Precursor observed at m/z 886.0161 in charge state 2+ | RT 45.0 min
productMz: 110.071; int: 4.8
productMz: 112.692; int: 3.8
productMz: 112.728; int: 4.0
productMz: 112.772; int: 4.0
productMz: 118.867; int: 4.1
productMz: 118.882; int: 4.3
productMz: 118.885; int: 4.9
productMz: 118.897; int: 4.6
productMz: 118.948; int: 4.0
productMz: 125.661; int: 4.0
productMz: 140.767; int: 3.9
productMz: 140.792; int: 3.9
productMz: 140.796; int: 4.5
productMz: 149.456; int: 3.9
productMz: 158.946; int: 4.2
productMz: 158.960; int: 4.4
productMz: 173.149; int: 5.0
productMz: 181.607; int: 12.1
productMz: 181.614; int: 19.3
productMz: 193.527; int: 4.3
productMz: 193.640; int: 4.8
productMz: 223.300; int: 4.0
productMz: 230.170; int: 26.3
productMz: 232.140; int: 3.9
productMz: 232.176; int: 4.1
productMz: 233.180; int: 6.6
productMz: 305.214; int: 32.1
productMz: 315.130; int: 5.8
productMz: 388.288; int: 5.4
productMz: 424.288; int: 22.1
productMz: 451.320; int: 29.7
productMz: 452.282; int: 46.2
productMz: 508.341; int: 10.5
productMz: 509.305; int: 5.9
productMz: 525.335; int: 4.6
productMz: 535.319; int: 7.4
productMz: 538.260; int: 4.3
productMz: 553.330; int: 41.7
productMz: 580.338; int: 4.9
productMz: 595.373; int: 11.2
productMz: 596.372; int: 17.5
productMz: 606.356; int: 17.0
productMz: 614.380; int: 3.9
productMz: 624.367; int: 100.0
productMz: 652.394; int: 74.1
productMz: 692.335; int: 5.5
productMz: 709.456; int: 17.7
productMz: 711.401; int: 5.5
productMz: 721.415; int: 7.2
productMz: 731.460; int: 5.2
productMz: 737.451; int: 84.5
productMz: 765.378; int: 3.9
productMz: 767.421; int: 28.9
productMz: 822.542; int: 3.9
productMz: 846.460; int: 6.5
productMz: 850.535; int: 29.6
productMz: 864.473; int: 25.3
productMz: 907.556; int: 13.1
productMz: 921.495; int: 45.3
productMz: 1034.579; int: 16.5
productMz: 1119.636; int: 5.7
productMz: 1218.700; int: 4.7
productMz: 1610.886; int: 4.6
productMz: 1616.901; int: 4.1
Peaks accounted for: y1 +K(tmtpro) (451.320) | y2 +G (508.341) | y3 +S (595.373) | y4 +G (652.394) | y5 +N(deam) (767.421) | y6 +P (864.473) | y7 +G (921.495) | y8 +I (1034.579) | y10 +AI (1218.700) | b1 +(tmtpro)-F (452.282) | b2 +T (553.330) | b3 +A (624.367) | b4 +I (737.451) | b5 +I (850.535) | b6 +G (907.556) | b8 +PN(deam) (1119.636) | y6-H2O (846.460) | b2-H2O (535.319) | b3-H2O (606.356) | a1 (424.288) | a2 (525.335) | a3 (596.372) | a4 (709.456) | a5 (822.542) | intact tag (305.214)
ID: (tmtpro)-FTAIIGPN(deam)GSGK(tmtpro) (confidence 99%)
Modified residues: a TMTpro tag on the N-terminus, deamidation on N8 and a TMTpro tag on K12
Formula: C68[13C]14H133N15[15N]4O23
Share of listed intensity explained: 76%
Cleavages seen: 11 of 11
Protein: Structural maintenance of chromosomes protein 1A (SMC1A, Q14683)
Species: Homo sapiens
Neutral mass: 1770.018 Da
Residues the ladder does not order: none

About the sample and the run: In terms of species, the sample is from Homo sapiens. Enzyme: trypsin. The spectra come from Orbitrap Eclipse, and fragmentation was by HCD.